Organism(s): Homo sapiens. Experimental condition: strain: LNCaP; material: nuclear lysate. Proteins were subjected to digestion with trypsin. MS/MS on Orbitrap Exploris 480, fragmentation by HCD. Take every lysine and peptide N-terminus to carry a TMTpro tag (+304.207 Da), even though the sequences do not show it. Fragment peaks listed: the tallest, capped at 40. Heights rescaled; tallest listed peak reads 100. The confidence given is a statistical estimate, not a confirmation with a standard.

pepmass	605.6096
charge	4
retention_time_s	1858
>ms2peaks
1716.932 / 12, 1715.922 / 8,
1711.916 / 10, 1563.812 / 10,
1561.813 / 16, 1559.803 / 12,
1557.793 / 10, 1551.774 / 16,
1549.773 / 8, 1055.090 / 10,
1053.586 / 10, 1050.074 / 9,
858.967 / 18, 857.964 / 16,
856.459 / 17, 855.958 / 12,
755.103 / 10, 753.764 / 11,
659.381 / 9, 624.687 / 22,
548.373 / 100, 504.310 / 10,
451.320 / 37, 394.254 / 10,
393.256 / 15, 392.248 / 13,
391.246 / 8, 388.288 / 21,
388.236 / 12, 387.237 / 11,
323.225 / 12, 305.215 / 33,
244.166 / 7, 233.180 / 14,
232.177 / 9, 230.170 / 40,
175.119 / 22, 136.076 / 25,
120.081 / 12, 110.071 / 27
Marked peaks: y1 451.32 | y2 548.37 | b1 392.25 | b11+++ 624.69 | b3-NH3 659.38 | Y immonium 136.08 | cleaved tag 305.22
Interpretation: SQRYESLKGVDPK - high, 90%
Modifications: only the fixed ones
Formula: C89[13C]21H182N22[15N]6O31
Error: +1.7 ppm
Share of listed intensity explained: 35%
Bonds covered: 3 of 12
From protein: Large ribosomal subunit protein eL29 (RPL29, P47914)
Protein positions: 26-38
Neutral mass: 2418.409 Da
Residues whose order the peaks leave open: Q2-D11